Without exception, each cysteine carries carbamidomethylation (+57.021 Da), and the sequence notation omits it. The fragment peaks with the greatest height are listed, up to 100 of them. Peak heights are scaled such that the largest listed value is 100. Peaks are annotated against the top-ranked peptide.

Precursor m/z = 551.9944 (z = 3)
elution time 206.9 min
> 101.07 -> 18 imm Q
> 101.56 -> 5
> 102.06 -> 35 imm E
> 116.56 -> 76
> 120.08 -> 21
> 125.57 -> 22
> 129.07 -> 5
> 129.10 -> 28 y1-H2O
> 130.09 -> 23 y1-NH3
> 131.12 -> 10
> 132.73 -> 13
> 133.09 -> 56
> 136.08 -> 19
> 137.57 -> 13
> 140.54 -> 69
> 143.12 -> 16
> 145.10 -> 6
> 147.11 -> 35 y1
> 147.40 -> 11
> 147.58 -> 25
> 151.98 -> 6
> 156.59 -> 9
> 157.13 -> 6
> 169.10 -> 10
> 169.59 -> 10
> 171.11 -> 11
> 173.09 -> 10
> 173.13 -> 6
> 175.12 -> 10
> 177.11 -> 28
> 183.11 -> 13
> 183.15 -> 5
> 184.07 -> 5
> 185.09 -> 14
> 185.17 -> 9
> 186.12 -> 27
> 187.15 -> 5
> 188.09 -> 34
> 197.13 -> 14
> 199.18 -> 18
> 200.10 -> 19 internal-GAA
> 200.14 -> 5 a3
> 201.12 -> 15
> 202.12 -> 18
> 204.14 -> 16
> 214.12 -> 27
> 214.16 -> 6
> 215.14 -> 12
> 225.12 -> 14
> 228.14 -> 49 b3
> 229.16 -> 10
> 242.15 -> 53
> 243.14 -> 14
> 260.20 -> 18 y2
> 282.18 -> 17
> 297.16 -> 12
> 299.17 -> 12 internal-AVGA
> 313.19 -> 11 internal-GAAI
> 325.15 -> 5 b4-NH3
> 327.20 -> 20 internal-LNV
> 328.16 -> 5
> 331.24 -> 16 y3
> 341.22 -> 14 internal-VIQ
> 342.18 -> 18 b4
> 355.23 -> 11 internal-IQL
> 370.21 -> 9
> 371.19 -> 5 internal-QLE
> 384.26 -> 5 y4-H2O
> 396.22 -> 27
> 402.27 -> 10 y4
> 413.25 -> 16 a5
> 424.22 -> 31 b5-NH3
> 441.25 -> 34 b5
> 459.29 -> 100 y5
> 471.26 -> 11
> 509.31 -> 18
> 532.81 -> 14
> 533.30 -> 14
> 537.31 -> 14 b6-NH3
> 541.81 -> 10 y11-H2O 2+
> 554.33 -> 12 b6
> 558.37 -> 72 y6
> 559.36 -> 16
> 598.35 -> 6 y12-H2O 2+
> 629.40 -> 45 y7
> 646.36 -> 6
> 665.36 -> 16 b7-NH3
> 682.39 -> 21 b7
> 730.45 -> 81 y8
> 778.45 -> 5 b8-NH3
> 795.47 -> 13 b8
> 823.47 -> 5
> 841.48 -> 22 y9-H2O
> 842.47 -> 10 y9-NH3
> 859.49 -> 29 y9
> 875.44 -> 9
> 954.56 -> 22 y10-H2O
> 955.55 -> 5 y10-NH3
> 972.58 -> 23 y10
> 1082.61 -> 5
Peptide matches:
  GGLNVIQLETAVGAAIK (0.99)
Modified residues: none
Formula: C73H128N20O23
Theoretical neutral mass: 1652.9461 Da
Mass error: +9.2 ppm
Share of listed intensity explained: 49%
From protein: UTP--glucose-1-phosphate uridylyltransferase (UGP2, Q16851)
Location: 361-377

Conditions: Organism of origin: Homo sapiens. Recorded for this sample: method: Q Exactive, LC-MS/MS. Spectra were acquired by HCD fragmentation.